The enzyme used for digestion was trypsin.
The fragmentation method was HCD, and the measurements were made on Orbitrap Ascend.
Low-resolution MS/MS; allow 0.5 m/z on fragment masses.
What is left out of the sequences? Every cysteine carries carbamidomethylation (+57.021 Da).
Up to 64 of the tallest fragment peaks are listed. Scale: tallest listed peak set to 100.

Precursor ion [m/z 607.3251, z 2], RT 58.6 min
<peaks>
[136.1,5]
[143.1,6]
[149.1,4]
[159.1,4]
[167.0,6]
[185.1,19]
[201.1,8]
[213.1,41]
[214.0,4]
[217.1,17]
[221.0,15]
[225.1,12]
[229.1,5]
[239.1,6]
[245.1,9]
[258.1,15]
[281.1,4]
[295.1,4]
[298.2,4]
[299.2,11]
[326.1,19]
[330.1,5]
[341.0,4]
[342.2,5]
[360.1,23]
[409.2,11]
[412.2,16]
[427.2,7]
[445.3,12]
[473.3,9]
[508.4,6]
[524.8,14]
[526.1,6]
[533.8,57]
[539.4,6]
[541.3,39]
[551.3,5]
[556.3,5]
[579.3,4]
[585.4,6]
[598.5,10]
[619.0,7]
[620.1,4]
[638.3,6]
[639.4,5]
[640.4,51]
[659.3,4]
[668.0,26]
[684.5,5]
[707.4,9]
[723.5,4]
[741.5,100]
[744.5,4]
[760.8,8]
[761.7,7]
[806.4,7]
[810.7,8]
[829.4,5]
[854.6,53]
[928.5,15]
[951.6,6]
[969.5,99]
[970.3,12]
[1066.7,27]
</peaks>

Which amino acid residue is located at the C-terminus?
R = arginine.

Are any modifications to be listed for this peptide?
Yes. Modification entry: a heavy SILAC label on R10.

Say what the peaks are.
185.1 = y1 | 217.1 = a2 | 245.1 = b2 | 299.2 = y2 | 342.2 = b3-H2O | 360.1 = b3 | 412.2 = y3 | 445.3 = a4 | 473.3 = b4 | 524.8 = y9-H2O(2+) | 533.8 = y9(2+) | 541.3 = y4 | 556.3 = b5-H2O | 598.5 = precursor-H2O(2+) | 640.4 = y5 | 723.5 = y6-H2O | 741.5 = y6 | 854.6 = y7 | 951.6 = y8-H2O | 969.5 = y8 | 1066.7 = y9

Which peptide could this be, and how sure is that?
FPDLTVELNR[+10.0083]
Reliability: 99%

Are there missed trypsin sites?
No site was missed.